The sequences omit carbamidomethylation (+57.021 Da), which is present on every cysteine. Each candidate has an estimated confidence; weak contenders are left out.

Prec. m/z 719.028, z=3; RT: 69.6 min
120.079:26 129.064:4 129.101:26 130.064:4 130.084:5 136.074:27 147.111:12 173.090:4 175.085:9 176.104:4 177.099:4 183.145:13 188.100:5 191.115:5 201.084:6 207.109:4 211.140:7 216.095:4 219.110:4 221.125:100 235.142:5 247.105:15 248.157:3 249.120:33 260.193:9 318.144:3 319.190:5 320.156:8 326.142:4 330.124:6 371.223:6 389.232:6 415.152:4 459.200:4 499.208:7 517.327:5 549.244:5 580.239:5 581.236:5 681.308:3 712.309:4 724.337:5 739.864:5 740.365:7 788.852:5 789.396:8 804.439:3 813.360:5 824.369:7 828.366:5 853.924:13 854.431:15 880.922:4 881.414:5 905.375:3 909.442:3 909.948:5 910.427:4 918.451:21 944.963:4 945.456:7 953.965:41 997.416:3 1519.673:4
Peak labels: imm(F) (120.079) | y(1)-H2O (129.101) | y(1)-NH3 (130.084) | y(1) (147.111) | int. AE-CO (173.090) | int. FA-CO (191.115) | int. AE (201.084) | int. FA (219.110) | a(2) (221.125) | b(2) (249.120) | y(2) (260.193) | b(3) (320.156) | int. AEE (330.124) | y(3)-H2O (371.223) | y(3) (389.232) | y(4) (517.327) | y(7) (804.439) | y(15)++ (853.924) | y(15)++ M+1 (854.431) | y(16)-H2O++ (909.442) | y(16)-H2O++ M+1 (909.948) | y(16)++ (918.451) | y(17)-H2O++ (944.963) | y(17)-NH3++ (945.456) | y(17)++ (953.965)
Putative IDs:
1. TFAEEVNAAFRDSAEKELK - fairly confident
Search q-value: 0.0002; Neutral mass: 2154.062 Da; Order taken from the database: T1-F2, E5-D12, S13-E15

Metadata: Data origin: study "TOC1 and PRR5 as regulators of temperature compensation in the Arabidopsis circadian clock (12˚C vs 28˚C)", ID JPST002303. Sample species: Arabidopsis thaliana. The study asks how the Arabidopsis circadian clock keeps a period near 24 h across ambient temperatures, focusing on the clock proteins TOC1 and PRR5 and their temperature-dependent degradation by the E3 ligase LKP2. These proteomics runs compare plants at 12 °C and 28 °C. Enzyme used for proteolysis: trypsin. Fragmentation was carried out by HCD, with Orbitrap Exploris 480 as the instrument.